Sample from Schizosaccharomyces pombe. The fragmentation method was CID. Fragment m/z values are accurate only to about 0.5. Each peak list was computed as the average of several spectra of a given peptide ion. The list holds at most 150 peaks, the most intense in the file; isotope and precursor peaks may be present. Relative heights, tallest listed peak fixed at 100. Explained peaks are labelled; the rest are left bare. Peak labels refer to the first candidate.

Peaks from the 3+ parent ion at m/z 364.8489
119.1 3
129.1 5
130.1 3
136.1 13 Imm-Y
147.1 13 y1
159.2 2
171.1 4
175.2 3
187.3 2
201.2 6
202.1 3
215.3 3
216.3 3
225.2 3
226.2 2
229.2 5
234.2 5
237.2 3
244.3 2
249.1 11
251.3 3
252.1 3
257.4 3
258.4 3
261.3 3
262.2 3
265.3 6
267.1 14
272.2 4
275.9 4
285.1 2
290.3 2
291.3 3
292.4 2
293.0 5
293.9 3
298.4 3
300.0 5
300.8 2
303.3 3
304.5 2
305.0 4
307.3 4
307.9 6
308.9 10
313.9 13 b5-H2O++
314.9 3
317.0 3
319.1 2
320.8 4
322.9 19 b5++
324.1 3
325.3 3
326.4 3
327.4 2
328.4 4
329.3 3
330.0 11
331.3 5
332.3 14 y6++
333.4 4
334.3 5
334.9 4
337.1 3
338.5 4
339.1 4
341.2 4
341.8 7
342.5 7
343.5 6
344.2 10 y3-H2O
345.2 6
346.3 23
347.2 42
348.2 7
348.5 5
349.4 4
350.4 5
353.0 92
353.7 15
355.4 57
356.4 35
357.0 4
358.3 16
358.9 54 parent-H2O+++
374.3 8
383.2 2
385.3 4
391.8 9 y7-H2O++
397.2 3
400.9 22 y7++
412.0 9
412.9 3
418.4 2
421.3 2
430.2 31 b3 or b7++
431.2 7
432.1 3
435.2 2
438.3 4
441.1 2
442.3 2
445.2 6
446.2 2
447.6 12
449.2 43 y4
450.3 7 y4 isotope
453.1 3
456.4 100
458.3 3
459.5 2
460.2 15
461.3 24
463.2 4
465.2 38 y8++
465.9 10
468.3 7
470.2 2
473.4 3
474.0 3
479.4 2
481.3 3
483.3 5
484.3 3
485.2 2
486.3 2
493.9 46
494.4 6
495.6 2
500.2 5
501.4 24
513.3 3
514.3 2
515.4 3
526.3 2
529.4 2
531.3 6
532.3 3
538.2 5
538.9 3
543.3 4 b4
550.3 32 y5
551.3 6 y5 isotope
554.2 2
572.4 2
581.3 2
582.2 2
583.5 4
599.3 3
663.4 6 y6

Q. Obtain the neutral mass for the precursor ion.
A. It is 1091.525 Da, since (m/z − 1.00728) × 3 gives that value.

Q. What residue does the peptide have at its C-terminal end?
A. K = lysine.

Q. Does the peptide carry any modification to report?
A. No modifications to list.

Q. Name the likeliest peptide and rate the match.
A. YEHITSQSK
Probability correct: 0.99
Not ruled out: none

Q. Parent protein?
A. Translation initiation factor eIF2B subunit gamma (tif223, P56288), residues 180 to 188.